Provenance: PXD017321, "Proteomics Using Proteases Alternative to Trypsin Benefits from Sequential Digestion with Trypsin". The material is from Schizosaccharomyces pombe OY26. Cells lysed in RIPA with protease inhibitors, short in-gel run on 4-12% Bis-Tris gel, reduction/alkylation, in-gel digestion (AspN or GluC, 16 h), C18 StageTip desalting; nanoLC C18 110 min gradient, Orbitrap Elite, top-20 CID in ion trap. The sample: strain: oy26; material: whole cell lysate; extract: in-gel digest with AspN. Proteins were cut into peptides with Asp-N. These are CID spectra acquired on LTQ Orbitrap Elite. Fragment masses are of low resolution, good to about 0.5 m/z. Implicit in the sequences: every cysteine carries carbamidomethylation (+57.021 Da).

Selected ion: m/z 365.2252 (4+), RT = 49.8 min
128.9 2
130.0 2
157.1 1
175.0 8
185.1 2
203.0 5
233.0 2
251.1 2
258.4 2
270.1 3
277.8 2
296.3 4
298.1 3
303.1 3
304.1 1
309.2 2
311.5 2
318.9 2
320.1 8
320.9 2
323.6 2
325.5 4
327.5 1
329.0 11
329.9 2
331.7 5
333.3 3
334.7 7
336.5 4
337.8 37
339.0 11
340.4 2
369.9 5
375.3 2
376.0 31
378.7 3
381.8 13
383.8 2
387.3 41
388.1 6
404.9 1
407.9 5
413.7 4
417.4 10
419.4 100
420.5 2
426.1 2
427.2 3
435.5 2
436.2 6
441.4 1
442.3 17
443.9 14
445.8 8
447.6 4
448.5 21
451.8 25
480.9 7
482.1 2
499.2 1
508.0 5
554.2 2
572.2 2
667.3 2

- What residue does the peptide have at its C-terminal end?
  Arginine, R.

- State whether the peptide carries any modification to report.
  The answer is no.

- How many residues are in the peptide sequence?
  13 residues long.

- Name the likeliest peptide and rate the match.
    DSLQKLVGSVKKR (0.99)

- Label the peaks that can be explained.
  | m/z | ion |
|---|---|
| 303.1 | y(2) |
| 337.8 | y(6)^2 |
| 387.3 | y(7)^2 |
| 381.8 | y(10)^3 |
| 419.4 | y(11)^3 |
| 448.5 | y(12)^3 |
| 203.0 | b(2) |
| 572.2 | b(5) |
| 329.0 | y(6)-18^2 or y(6)-17^2 |
| 443.9 | y(8)^2 or b(4) |

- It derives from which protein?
  AP-1 complex subunit sigma-1 (vas2, Q9P7N2), residues 150 to 162.

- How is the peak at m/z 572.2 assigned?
  The peak at m/z 572.2 belongs to b(5), i.e. the first 5 residues (DSLQK), charge 1+.